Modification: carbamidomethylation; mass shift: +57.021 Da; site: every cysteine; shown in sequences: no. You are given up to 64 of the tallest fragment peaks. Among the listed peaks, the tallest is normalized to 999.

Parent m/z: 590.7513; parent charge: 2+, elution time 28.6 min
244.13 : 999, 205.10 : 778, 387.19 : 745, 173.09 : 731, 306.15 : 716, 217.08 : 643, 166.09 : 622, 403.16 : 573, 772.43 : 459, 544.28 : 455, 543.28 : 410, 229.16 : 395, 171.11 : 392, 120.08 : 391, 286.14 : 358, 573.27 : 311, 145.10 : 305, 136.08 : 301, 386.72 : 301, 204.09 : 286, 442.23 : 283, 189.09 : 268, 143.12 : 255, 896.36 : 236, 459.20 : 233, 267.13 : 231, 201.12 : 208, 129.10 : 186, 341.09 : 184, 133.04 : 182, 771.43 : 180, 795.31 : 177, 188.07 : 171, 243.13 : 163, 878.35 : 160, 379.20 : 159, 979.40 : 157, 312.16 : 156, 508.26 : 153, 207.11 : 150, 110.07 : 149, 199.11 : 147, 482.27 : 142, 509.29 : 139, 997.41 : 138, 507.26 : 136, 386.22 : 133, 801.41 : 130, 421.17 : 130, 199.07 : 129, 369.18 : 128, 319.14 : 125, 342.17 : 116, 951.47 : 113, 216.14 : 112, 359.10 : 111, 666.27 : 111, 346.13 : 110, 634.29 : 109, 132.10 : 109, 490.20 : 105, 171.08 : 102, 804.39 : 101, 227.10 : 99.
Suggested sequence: ESCGIHETTF (confident)
PTMs: only the fixed ones
Elemental formula: C49H73N13O19S
Error: +1.2 ppm
Bond coverage: 5 of 9
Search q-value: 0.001
Neutral mass: 1179.488 Da
Cleavage: one end was not made by the enzyme
Order taken from the database: E1-S2, G4-I5, H6-T8
Assigned peaks:
y1: 166.09
y2: 267.13
y5: 634.29
y7: 804.39
b2: 217.08
b2-18: 199.07
b3-18: 359.10
b6-18: 666.27
b7-18: 795.31
b8-18: 896.36
b9-18: 997.41
a2: 189.09
imm H: 110.07
imm F: 120.08
imm C(cam): 133.04

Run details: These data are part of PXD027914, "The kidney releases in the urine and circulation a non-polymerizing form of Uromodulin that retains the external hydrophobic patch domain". The biological source of the sample is Homo sapiens. Conditions of this sample: method: Orbitrap Fusion Lumos, chymotrypsin digest, EThcD. Proteolytic enzyme: chymotrypsin. These are HCD spectra.